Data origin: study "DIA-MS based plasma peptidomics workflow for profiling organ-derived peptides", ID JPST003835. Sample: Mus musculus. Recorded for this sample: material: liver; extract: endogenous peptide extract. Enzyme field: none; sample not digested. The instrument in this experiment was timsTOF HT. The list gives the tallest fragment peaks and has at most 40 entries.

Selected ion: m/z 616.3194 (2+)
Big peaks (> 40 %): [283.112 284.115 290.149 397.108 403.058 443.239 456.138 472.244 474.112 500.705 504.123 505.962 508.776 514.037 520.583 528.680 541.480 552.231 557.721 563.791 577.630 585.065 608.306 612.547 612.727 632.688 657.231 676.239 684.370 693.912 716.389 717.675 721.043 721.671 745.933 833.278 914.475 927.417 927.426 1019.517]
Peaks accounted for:
* 563.791 = b12 2+
* 472.244 = y5-NH3
Possible peptides:
- NVTAGKDGVANVS, probability 60%
- another sequence or form, probability 40%
Observed mass: 1230.624 Da